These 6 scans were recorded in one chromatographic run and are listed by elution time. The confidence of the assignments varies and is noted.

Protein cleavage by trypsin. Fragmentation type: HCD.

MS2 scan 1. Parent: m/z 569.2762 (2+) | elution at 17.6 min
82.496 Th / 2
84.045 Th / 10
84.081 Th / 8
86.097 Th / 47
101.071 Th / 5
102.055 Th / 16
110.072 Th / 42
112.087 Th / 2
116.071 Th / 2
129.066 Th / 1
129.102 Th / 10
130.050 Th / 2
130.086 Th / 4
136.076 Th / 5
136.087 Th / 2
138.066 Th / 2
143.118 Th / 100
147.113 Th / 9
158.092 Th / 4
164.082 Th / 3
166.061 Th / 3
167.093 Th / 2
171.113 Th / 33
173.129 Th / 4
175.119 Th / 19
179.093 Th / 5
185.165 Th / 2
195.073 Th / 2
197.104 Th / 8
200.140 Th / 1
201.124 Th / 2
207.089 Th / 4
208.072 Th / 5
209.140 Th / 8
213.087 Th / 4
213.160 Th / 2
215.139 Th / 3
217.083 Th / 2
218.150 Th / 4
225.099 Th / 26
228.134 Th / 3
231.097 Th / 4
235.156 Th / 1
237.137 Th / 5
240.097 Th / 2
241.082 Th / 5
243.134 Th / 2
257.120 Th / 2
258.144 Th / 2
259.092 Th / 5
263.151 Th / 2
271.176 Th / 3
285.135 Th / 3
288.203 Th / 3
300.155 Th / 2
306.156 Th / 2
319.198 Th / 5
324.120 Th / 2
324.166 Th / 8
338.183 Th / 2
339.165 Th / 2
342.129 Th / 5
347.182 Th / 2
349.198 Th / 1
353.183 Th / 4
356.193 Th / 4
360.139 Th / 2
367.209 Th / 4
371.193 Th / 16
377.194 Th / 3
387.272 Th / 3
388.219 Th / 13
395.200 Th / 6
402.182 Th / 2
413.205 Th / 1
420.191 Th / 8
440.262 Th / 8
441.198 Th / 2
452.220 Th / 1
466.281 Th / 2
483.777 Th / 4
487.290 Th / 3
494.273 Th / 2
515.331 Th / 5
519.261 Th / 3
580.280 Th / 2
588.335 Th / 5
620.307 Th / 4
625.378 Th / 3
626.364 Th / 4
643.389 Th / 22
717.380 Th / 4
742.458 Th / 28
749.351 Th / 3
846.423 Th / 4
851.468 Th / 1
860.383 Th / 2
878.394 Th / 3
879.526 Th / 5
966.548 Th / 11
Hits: unidentified

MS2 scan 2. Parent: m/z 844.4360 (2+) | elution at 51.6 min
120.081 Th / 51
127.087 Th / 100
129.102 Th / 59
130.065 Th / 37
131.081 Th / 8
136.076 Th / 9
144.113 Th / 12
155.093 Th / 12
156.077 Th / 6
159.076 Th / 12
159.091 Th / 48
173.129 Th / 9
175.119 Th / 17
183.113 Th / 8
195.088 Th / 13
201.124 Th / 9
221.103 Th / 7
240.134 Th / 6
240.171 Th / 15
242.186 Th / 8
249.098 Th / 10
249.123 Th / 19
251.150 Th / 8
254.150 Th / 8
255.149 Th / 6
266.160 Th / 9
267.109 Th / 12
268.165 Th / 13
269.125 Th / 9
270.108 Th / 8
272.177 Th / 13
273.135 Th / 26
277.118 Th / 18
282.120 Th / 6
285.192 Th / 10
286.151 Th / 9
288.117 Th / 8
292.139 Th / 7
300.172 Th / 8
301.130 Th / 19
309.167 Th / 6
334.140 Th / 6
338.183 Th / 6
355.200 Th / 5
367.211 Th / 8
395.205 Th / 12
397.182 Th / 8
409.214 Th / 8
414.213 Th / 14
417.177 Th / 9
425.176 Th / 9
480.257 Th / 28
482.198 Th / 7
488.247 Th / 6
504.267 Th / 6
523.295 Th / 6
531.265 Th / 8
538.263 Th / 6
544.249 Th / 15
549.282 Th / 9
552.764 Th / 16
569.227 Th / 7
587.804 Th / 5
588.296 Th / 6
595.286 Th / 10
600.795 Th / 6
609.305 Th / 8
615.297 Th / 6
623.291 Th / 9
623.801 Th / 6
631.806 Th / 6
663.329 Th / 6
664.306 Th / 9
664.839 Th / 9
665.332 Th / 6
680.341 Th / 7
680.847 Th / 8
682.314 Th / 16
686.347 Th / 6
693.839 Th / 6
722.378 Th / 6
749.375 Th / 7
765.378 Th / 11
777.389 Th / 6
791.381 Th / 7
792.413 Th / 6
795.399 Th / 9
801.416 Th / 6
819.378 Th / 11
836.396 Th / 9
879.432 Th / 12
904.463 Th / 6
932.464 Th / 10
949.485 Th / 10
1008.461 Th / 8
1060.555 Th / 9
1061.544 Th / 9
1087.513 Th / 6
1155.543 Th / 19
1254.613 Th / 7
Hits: unassigned

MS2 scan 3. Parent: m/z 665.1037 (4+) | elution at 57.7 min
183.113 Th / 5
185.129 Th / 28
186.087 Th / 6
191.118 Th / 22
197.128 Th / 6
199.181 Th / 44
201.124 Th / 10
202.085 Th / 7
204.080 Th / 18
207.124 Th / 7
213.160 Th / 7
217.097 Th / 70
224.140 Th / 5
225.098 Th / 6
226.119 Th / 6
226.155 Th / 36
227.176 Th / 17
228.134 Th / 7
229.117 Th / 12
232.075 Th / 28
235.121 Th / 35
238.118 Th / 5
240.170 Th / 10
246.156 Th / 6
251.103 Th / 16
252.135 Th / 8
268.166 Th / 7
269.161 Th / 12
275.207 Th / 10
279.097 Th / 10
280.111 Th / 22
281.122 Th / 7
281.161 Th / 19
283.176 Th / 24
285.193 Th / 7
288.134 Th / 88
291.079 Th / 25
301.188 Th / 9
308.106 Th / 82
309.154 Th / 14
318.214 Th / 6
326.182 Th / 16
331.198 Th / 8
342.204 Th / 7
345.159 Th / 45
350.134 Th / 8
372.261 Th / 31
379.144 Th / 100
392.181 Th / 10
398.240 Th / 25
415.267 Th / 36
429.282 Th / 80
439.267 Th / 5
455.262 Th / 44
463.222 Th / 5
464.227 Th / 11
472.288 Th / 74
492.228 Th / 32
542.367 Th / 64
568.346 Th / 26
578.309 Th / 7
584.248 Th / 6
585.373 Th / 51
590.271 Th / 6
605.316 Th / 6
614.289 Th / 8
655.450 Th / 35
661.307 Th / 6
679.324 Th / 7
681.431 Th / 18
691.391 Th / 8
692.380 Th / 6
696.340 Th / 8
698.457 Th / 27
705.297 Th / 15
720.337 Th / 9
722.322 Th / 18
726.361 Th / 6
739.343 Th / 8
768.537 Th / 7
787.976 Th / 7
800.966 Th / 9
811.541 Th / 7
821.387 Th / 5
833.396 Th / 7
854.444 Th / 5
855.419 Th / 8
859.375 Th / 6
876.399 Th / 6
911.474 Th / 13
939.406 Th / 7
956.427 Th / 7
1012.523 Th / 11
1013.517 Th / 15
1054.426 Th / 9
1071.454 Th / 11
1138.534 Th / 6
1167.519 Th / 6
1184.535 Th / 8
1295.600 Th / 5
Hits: unassigned

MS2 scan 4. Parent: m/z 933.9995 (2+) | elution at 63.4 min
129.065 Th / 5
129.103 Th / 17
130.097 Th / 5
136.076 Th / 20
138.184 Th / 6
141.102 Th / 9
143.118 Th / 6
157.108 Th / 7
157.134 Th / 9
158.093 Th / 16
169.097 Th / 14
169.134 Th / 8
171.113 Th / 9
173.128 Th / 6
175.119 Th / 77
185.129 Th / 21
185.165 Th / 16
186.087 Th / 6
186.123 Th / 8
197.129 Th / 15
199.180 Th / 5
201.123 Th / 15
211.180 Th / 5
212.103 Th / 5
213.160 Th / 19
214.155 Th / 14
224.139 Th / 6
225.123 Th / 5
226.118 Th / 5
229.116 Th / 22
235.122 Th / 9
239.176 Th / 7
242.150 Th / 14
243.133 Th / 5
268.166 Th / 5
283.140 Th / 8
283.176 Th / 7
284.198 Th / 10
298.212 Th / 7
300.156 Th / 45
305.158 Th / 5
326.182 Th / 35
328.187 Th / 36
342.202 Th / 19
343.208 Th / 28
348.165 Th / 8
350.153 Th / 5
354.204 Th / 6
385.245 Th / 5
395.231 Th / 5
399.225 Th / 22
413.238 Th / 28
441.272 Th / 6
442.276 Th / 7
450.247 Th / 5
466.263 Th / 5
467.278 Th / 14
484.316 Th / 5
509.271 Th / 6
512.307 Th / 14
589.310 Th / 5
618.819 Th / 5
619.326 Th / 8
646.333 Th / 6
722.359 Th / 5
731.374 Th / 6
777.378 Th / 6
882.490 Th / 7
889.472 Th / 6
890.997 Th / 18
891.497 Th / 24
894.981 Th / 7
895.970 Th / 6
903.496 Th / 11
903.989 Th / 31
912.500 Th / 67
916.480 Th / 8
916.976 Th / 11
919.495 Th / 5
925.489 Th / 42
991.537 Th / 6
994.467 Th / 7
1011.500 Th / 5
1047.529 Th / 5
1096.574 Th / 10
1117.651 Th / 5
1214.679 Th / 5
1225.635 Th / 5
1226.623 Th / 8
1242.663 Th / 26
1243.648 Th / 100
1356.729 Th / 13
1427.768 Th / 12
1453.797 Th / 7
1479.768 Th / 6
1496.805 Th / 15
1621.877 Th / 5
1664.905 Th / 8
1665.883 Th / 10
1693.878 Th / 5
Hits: no peptide assigned

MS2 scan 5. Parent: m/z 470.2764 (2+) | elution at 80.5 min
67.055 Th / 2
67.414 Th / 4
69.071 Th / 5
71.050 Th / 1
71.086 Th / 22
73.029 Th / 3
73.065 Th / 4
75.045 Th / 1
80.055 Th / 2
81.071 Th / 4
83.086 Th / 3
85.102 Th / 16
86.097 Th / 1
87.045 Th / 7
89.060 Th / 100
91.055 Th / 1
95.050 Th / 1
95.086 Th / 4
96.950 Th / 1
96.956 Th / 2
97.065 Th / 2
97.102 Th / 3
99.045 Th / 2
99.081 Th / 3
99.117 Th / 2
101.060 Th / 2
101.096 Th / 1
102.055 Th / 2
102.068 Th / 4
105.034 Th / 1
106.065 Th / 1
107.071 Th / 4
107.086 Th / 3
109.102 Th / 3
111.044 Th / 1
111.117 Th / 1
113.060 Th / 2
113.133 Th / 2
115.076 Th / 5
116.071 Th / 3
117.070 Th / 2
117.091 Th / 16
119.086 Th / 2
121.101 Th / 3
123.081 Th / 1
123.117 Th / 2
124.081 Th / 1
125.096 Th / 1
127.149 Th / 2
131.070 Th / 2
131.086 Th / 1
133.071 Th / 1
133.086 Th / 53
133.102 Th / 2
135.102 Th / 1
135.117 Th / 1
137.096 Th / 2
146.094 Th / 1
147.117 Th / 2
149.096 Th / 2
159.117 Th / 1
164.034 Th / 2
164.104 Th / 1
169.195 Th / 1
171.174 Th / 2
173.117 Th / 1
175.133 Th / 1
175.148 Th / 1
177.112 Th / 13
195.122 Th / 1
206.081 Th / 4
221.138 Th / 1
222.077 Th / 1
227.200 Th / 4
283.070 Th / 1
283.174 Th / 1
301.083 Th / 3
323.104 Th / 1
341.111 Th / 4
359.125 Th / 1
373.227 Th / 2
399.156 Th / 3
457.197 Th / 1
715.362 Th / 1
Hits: unassigned

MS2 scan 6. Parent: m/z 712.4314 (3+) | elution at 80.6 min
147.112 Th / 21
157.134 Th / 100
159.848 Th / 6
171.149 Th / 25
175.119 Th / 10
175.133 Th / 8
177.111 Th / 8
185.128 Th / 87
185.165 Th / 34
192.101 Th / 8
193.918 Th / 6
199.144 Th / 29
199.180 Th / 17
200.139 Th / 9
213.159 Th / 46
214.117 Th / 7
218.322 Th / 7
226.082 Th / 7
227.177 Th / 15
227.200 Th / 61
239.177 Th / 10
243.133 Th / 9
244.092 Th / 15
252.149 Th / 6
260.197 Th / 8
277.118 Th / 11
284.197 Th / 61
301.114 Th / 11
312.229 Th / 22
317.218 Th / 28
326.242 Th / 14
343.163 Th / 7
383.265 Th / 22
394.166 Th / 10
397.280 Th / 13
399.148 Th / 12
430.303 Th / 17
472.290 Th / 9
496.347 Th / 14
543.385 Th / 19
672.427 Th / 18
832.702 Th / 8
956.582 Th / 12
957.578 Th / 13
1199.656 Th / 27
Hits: none found